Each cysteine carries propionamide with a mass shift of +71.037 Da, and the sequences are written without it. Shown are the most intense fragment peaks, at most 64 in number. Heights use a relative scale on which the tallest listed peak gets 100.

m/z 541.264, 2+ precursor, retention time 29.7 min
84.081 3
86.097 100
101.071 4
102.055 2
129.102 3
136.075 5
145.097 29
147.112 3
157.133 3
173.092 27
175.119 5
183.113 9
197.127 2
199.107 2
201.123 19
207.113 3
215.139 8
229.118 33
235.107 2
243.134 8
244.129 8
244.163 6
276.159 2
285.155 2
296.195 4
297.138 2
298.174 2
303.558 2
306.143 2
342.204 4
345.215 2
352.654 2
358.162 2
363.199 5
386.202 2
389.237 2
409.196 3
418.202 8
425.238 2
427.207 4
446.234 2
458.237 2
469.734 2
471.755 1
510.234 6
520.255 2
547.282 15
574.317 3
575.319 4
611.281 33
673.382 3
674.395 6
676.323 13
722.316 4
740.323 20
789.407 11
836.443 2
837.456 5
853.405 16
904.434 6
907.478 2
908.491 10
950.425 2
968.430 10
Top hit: LDLETM(+15.99)STR
Assignment confidence: secure
Elemental formula: C43H76N12O18S; Theoretical neutral mass: 1080.5121 Da; Explained intensity: 66%; Precursor neutral mass: 1080.513 Da; Residues whose order the peaks leave open: S7-T8
Annotated peaks:
84.081 3 ?
86.097 100 imm. L/I
101.071 4 ?
102.055 2 imm. E
129.102 3 ?
136.075 5 ?
145.097 29 ?
147.112 3 ?
157.133 3 ?
173.092 27 ?
175.119 5 y1
183.113 9 ?
197.127 2 ?
199.107 2 ?
201.123 19 a2
207.113 3 ?
215.139 8 int(LE-CO)
229.118 33 b2
235.107 2 ?
243.134 8 int(LE)
244.129 8 ?
244.163 6 ?
276.159 2 ?
285.155 2 ?
296.195 4 ?
297.138 2 y5-H2O 2+
298.174 2 ?
303.558 2 ?
306.143 2 y5 2+
342.204 4 b3
345.215 2 ?
352.654 2 ?
358.162 2 int(DLE)
363.199 5 y3
386.202 2 ?
389.237 2 ?
409.196 3 ?
418.202 8 y7-H2O 2+
425.238 2 ?
427.207 4 y7 2+
446.234 2 y4-CH4SO
458.237 2 ?
469.734 2 ?
471.755 1 ?
510.234 6 y4
520.255 2 ?
547.282 15 y5-CH4SO
574.317 3 ?
575.319 4 ?
611.281 33 y5
673.382 3 ?
674.395 6 ?
676.323 13 y6-CH4SO
722.316 4 y6-H2O
740.323 20 y6
789.407 11 y7-CH4SO
836.443 2 ?
837.456 5 ?
853.405 16 y7
904.434 6 y8-CH4SO
907.478 2 ?
908.491 10 ?
950.425 2 y8-H2O
968.430 10 y8
Probably mixed in: TAAYVNAIEK/2 at m/z 540.29, with 147.112 = y1 | 173.092 = b2 | 244.129 = b3 | 389.237 = y3 | 574.317 = y5 | 673.382 = y6

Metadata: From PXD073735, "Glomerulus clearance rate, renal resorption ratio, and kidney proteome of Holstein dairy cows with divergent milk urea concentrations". Species: Bos taurus. The sample: strain: German Holstein; material: kidney cortex and medulla; medium: total mixed ration, 15% crude protein. Digestion protease: trypsin. Source instrument: Q Exactive HF.